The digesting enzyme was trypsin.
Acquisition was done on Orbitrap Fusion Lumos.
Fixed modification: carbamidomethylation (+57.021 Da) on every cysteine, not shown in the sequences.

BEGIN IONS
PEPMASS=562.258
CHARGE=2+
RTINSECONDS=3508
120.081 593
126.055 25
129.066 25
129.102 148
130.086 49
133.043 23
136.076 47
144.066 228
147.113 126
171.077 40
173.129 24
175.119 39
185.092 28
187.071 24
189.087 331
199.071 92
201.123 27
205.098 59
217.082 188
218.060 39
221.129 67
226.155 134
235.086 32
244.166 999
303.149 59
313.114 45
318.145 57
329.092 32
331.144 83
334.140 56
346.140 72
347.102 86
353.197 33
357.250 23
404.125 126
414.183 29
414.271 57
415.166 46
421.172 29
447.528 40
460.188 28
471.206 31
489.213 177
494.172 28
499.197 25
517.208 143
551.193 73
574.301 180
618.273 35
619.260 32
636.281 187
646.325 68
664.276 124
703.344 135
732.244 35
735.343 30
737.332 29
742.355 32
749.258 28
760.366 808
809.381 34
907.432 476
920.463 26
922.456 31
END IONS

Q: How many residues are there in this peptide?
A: 10 residues in total.

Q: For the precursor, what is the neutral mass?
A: 1122.501 Da, i.e. (m/z − 1.00728) × 2.

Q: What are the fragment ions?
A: y1 +K = 147.11, y2 +P = 244.17, y3 +I = 357.25, y4 +G = 414.27, y5 +C = 574.30, y6 +E = 703.34, y7 +G = 760.37, y8 +F = 907.43, b2 +DT = 217.08, b4 +FG = 421.17, y1-H2O = 129.10, y1-NH3 = 130.09, y2-H2O = 226.16, y7-H2O = 742.36, b2-H2O = 199.07, b3-H2O = 346.14, b7-H2O = 749.26, a2 = 189.09, int GE = 187.07, int FG = 205.10, int CG = 218.06, int GEC-H2O = 329.09, int CGI = 331.14, int FGE = 334.14, int GEC = 347.10, int GECG = 404.13, int ECGI = 460.19, int FGEC = 494.17, F immonium = 120.08, C(cam) immonium = 133.04

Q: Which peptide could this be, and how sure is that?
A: DTFGECGIPK
Certainty: 99%

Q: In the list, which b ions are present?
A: b2 and b4.